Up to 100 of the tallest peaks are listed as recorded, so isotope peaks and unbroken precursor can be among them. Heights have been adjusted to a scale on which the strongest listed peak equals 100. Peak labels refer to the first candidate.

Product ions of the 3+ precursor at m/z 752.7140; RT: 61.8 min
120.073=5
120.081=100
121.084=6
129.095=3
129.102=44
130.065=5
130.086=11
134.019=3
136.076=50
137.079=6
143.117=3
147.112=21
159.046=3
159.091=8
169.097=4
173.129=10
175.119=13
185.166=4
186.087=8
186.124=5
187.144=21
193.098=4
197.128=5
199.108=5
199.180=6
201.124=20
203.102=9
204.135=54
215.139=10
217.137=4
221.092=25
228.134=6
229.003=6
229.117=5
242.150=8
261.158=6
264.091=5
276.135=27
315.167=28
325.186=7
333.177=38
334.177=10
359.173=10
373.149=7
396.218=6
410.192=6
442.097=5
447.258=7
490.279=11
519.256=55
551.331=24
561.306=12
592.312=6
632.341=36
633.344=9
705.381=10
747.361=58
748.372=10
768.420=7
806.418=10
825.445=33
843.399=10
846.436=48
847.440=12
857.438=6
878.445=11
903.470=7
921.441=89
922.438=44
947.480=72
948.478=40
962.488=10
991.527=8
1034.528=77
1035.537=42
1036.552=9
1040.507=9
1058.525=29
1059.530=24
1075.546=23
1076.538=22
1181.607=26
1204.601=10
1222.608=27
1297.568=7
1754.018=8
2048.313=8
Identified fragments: 147.112 [y1 +K], 204.135 [y2 +G], 333.177 [y3 +E], 519.256 [y4 +W], 632.341 [y5 +L], 747.361 [y6 +D], 846.436 [y7 +V], 947.480 [y8 +T], 1075.546 [y9 +Q], 1222.608 [y10 +F], 490.279 [b4], 705.381 [b6 +NT], 806.418 [b7 +T], 921.441 [b8 +D], 1034.528 [b9 +I], 1181.607 [b10 +F], 962.488 [b16^2], 129.102 [y1-H2O], 130.086 [y1-NH3], 186.124 [y2-H2O], 315.167 [y3-H2O], 1058.525 [y9-NH3], 1204.601 [y10-H2O], 173.129 [int(TV-CO)], 193.098 [int(YG-CO)], 201.124 [int(TV)], 203.102 [int(TT)], 221.092 [int(YG)], 228.134 [int(IN)], 229.117 [int(DI)], 261.158 [int(IF)], 276.135 [int(FQ)], 334.177 [int(YGI)], 373.149 [int(WEG)], 120.081 [imm. F], 136.076 [imm. Y], 159.091 [imm. W], 121.084 [imm. F+i], 137.079 [imm. Y+i], 633.344 [y5+i], 847.440 [y7+i], 922.438 [b8+i], 948.478 [y8+i], 1035.537 [b9+i], 1059.530 [y9-NH3+i]
Rank 1: RYGINTTDIFQTVDLWEGK
Reliability: firm
Modified residues: none; Theoretical neutral mass: 2255.1222 Da; Intensity explained: 78%; Observed mass: 2255.120 Da; Order taken from the database: R1-I4, N5-T6

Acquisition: The material is from Homo sapiens. For these spectra the fragmentation method was HCD.